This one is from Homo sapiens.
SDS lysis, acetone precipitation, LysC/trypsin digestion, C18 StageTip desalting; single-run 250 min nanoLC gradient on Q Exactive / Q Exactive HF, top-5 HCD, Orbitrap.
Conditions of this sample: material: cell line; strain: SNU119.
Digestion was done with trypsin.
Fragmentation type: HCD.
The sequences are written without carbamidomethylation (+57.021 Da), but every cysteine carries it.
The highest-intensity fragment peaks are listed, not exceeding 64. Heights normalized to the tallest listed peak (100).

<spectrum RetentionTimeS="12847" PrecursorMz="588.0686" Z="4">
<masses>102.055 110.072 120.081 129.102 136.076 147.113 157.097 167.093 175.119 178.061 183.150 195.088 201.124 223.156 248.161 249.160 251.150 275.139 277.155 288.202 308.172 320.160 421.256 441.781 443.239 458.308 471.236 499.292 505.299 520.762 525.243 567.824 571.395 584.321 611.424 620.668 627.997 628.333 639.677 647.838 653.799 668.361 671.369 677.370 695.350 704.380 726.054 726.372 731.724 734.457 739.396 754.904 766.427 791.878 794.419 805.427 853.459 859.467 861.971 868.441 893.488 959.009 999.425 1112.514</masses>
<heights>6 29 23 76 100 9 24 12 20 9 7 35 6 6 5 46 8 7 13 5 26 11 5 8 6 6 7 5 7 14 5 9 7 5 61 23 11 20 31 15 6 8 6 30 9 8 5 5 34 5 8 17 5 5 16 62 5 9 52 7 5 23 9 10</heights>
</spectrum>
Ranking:
  (carb)-LYIGHLTTLCHDRDPLILR [99%]
PTMs: carbamylation on the N-terminus | Molecular formula: C104H169N31O29S | Calculated mass: 2348.2423 Da | Mass error: +1.3 ppm | Species: Homo sapiens | Stretches of unproven order: R13-D14, P15-I17
Peak labels: H immonium (110.072); a1 (129.102); Y immonium (136.076); b1 (157.097); int GH-CO (167.093); y1 (175.119); int GH (195.088); int HL-CO (223.156); int YI-CO (249.160); int HL (251.150); int YI (277.155); y2 (288.202); int IGH (308.172); b2 (320.160); int IGHL (421.256); y7²⁺ (441.781); int YIGH (471.236); y8²⁺ (499.292); y9²⁺ (567.824); y5 (611.424); y15³⁺ (620.668); y16³⁺ (639.677); y10²⁺ (647.838); y17³⁺ (677.370); y11²⁺ (704.380); y18³⁺ (731.724); y12²⁺ (754.904); y13²⁺ (805.427); y14-NH3²⁺ (853.459); y14²⁺ (861.971); y16²⁺ (959.009)